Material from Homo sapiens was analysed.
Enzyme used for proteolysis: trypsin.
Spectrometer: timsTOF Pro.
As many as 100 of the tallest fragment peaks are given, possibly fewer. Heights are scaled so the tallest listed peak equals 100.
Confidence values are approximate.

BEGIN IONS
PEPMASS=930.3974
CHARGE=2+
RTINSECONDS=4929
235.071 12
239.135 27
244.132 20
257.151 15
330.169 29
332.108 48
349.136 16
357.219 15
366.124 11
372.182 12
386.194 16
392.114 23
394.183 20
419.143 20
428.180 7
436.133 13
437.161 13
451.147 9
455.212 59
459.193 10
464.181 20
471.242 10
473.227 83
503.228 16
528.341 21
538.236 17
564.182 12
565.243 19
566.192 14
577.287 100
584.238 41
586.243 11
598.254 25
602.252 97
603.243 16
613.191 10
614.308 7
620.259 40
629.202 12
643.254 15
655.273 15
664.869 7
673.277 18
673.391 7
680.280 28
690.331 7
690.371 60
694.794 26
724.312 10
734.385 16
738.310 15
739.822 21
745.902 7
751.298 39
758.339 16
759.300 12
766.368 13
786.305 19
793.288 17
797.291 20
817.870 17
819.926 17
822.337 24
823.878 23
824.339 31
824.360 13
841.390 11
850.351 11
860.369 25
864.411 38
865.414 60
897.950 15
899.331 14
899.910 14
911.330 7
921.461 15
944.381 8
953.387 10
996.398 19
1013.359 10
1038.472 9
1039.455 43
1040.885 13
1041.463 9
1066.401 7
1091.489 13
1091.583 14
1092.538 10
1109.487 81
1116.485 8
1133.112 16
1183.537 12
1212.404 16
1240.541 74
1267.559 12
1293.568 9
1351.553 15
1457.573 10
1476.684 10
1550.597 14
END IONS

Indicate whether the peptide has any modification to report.
Yes. Reportable: acetylation on the N-terminus, oxidation on M5, propionamide on C8 and propionamide on C9.

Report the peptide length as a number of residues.
15 residues in total.

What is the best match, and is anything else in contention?
[Acetyl]-TLESM[Oxidation]MAC[Propionamide]C[Propionamide]LSDEVK
Conf.: 0.99

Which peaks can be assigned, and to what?
y_5 577.29 | y_6 690.37 | y_7 864.41 | y_8 1038.47 | y_9 1109.49 | y_10 1240.54 | b_2 257.15 | b_3 386.19 | b_4 473.23 | b_5 620.26 | b_6 751.30 | b_7 822.34 | b_8 996.40 | y_3-18 357.22 | y_9-18 1091.49 | y_12-17 1457.57 | y_14-17(2+) 850.35 | b_2-18 239.14 | b_4-18 455.21 | b_5-18 602.25 | b_7-64 758.34 | int. LES 330.17 | int. SDE 332.11

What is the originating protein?
Guanine nucleotide-binding protein subunit alpha-11 (GNA11, P29992), residues 2 to 16.